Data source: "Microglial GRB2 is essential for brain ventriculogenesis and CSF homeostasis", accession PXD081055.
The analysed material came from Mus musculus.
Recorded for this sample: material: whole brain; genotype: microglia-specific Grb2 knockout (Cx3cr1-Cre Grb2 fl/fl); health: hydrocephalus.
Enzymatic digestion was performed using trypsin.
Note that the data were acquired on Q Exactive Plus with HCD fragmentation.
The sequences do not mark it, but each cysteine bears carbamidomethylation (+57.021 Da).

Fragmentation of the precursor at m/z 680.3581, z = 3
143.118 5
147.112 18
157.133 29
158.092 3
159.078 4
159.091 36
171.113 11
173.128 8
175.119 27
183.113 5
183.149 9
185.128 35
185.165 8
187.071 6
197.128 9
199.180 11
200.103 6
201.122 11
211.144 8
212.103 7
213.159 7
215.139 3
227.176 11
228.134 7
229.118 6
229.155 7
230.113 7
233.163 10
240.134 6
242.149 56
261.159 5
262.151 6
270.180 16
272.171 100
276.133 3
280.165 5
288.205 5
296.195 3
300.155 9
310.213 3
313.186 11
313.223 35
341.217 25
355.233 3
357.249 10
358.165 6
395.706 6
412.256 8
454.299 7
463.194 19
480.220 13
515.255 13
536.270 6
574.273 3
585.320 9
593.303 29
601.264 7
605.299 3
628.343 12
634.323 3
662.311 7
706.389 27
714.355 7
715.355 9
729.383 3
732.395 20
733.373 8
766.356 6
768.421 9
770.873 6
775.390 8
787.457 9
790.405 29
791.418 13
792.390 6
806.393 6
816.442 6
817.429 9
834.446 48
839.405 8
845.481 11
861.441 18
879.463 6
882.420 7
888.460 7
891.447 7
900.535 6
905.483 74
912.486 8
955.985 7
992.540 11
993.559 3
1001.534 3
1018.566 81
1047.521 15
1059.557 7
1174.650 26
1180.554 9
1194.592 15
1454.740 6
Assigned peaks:
mz,ion
147.11,y1+
159.09,W immonium
240.13,b2-H2O+
357.25,y3+
395.71,y7++
515.26,y9-H2O++
585.32,b5+
732.40,b6+
790.41,y7+
806.39,b13++
845.48,b7+
861.44,y8+
955.99,y16++
992.54,b8+
1047.52,y9+
1194.59,y10+
1454.74,y12+
Match: KEDLVFIFWAPENAPLK plus a sodium ion in place of a proton (+21.982 Da), site not determined (prob. 90%)
Source protein: Cofilin-1 (Cfl1, P18760) | Position in protein: 96-112 | Organism: Mus musculus | Observed mass: 2038.052 Da